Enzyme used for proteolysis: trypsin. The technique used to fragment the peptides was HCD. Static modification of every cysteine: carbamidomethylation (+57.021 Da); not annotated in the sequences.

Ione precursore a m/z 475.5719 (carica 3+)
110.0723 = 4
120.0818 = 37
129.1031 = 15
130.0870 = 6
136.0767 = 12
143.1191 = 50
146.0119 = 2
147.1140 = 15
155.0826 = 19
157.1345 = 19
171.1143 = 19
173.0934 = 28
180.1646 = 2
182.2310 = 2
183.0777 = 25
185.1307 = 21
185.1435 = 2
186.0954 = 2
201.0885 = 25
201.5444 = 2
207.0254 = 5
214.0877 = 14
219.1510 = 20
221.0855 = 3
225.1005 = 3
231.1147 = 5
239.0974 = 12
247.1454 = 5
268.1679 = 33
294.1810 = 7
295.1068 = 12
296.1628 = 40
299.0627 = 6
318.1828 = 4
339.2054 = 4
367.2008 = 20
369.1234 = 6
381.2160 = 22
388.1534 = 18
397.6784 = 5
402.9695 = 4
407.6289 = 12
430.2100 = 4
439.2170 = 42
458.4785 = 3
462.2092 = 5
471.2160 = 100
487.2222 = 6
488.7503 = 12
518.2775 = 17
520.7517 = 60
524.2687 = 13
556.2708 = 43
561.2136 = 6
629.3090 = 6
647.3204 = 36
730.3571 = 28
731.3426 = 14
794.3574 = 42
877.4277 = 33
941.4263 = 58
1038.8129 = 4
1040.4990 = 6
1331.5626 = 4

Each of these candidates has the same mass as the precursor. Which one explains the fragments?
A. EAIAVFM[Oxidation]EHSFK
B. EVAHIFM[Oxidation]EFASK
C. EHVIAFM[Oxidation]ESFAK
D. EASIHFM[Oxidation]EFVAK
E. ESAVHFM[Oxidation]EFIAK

A, namely EAIAVFM[Oxidation]EHSFK. Totals of matched b and y ions: 13 for A, 2 for B, 2 for C, 2 for D and 1 for E.

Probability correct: 0.99
Fragment ions:
- y1, 147.1140
- y2, 294.1810
- y3, 381.2160
- y4, 518.2775
- y5, 647.3204
- y6, 794.3574
- y6++, 397.6784
- y7, 941.4263
- y7++, 471.2160
- y8, 1040.4990
- y8++, 520.7517
- y9++, 556.2708
- b2, 201.0885
- y1-H2O, 129.1031
- y1-NH3, 130.0870
- y5-H2O, 629.3090
- y6-CH4SO, 730.3571
- y7-CH4SO, 877.4277
- y7-CH4SO++, 439.2170
- y7-H2O++, 462.2092
- y8-CH4SO++, 488.7503
- y9-CH4SO++, 524.2687
- b2-H2O, 183.0777
- b3-H2O, 296.1628
- b4-H2O, 367.2008
- a2, 173.0934
- internal-AV-CO, 143.1191
- internal-AI-CO, 157.1345
- internal-AV, 171.1143
- internal-AI, 185.1307
- internal-VF-CO, 219.1510
- internal-HS, 225.1005
- internal-VF, 247.1454
- internal-AVF, 318.1828
- internal-FM[Oxidation]EH, 561.2136
- immonium H, 110.0723
- immonium F, 120.0818